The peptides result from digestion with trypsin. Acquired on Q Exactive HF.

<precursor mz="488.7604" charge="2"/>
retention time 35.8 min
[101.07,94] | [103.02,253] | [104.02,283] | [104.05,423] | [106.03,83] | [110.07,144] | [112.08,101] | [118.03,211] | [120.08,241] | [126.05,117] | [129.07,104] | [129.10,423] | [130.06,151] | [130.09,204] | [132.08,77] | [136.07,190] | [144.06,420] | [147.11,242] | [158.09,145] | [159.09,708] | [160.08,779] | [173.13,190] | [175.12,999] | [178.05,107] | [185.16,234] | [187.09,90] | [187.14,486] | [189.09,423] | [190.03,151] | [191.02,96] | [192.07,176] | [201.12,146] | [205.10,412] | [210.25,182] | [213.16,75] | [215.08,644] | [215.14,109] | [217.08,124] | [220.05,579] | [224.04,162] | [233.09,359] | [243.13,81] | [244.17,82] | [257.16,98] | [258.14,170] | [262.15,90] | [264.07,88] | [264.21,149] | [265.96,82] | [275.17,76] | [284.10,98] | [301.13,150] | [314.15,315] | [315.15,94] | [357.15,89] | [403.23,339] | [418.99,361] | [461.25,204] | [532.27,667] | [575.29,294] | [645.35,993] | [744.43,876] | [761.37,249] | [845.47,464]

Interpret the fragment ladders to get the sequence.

The precursor has m/z 488.7604 and charge 2+, which gives a neutral mass of 975.506 Da.

In the y series, reading runs from the C-terminus and begins at water plus a proton (19.018):
y1 175.12: +156.10 = R
y3 403.23: +228.11 = possibly D + L/I, or E + V, or M + P
y4 532.27: +129.04 = E
y5 645.35: +113.08 = L/I
y6 744.43: +99.08 = V
y7 845.47: +101.04 = T
Delta mass, final y ion to intact peptide (MH+): 131.04 = M

Together the steps give MTVLE<228.11>R, with each open stretch written as its mass. Each L may be isoleucine.

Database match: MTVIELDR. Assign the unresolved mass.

228.11: LD, 228.111 by calculation
Whole peptide: calculated 975.506 Da, measured 975.506.

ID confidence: 99%
Explained peaks: 175.12 is y1 | 403.23 is y3 | 532.27 is y4 | 645.35 is y5 | 744.43 is y6 | 845.47 is y7 | 233.09 is b2 | 158.09 is y1-NH3 | 215.08 is b2-H2O | 314.15 is b3-H2O | 205.10 is a2 | 104.05 is imm(M)